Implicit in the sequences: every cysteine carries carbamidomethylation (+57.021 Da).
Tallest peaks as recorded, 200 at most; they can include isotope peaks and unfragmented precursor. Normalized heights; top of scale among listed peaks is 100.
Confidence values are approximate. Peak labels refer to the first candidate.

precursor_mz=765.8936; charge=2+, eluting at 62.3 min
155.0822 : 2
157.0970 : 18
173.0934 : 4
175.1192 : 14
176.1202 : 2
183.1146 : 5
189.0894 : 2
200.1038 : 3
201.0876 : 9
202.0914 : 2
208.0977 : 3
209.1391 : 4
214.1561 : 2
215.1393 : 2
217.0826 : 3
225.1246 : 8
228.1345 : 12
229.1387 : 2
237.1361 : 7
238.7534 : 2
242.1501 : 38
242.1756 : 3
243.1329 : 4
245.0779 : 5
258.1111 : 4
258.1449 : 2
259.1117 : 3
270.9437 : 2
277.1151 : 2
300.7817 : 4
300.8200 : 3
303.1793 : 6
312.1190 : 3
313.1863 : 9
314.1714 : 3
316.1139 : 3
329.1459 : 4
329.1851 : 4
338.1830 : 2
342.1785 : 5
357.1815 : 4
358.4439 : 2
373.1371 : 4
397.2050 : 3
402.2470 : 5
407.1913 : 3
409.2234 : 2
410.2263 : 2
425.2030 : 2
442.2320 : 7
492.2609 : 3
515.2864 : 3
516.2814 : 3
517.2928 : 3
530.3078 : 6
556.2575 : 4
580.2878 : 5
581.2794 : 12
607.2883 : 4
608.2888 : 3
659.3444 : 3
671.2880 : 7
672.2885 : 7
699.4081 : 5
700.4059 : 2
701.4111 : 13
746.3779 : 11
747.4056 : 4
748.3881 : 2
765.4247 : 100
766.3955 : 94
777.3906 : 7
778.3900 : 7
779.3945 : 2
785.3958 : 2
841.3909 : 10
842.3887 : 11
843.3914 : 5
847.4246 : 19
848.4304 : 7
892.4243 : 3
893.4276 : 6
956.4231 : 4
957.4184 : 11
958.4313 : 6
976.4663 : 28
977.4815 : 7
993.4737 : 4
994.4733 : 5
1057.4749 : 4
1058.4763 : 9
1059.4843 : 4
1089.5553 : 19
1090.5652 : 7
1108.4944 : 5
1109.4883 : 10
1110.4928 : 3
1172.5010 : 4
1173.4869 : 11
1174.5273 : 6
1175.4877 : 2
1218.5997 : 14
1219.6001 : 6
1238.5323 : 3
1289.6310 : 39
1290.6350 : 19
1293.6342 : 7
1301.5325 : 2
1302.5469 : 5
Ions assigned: 1289.6310 = y11; 242.1501 = b2; 976.4663 = y8; 1089.5553 = y9; 1290.6350 = y11 M+1; 847.4246 = y7; 175.1192 = y1; 1218.5997 = y10; 746.3779 = y6; 313.1863 = b3; 225.1246 = b2-NH3; 1090.5652 = y9 M+1; 442.2320 = b4; 848.4304 = y7 M+1; 530.3078 = y4; 303.1793 = y2; 1219.6001 = y10 M+1; 402.2470 = y3; 329.1459 = int(QAE); 314.1714 = int(AEL); 659.3444 = y5; 425.2030 = b4-NH3; 214.1561 = a2; 785.3958 = b7; 176.1202 = y1 M+1
What it could be:
1) LQAELETSEQVQR (99%)
Mods: none; Calculated mass: 1529.7686 Da; Mass error: +2.7 ppm; Explained intensity: 32%; Bonds covered: 11 of 12; Protein: Rab GTPase-binding effector protein 2 (Rabep2, Q62835); Protein positions: 499-511; Protein's organism: Rattus norvegicus; Measured neutral mass: 1529.773 Da; Order taken from the database: L1-Q2
Further peaks fit a co-eluting peptide: VGAEDTDGIDM(+15.99)AYR (2+), giving 157.0970 = b2; 228.1345 = b3; 338.1830 = y2; 556.2575 = y4; 841.3909 = y7; 1301.5325 = y11

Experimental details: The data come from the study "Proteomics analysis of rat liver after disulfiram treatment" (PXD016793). The sample derives from Rattus norvegicus. Recorded for this sample: strain: Sprague-Dawley; material: liver; treatment: none (standard diet alone); dose: 0 mg/kg body weight; medium: standard diet; time: 12 weeks. The digesting enzyme was trypsin. Acquisition: HCD on Q Exactive.